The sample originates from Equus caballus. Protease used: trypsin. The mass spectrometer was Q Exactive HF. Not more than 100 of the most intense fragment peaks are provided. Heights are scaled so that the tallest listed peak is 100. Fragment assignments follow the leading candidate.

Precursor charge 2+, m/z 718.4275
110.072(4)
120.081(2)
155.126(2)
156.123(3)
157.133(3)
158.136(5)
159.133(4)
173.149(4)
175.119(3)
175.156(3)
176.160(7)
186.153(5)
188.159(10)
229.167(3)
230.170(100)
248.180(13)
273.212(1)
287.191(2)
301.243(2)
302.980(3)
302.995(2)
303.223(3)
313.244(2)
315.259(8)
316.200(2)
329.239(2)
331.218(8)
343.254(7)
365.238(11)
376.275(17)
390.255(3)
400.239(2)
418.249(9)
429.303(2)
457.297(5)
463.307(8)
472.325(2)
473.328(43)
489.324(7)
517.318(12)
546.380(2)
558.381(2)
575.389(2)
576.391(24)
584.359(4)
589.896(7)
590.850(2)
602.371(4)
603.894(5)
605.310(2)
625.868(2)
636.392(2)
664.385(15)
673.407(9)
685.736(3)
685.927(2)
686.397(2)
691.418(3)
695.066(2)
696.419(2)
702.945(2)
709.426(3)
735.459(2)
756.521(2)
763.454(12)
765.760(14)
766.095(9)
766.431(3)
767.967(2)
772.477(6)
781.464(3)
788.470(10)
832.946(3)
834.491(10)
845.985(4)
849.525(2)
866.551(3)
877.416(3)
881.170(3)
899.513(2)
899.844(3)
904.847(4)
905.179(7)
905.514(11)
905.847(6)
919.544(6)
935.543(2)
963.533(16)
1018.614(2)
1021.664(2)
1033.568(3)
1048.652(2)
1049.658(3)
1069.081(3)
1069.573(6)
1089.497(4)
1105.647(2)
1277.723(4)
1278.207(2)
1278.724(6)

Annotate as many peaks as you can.
y1 +K[TMT6plex] = 376.275, y2 +P = 473.328, y3 +E = 602.371, y4 +A = 673.407, y5 +V = 772.477, y6 +F = 919.544, y7 +V = 1018.614, y8 +S = 1105.647, b1 +[TMT6plex]-T = 331.218, b2 +S = 418.249, b3 +V = 517.318, b4 +F = 664.385, b5 +V = 763.454, b6 +A = 834.491, b7 +E = 963.533, y3-H2O = 584.359, b2-H2O = 400.239, a1 = 303.223, a2 = 390.255, a3 = 489.324, a4 = 636.392, a5 = 735.459, a7 = 935.543, prec-H2O++ = 709.426, Imm-F = 120.081, intact tag = 230.170

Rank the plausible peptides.
[TMT6plex]-TSVFVAEPK[TMT6plex]
Chance of being right: 0.99

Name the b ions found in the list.
b1, b2, b3, b4, b5, b6 and b7.

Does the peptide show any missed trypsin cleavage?
Zero.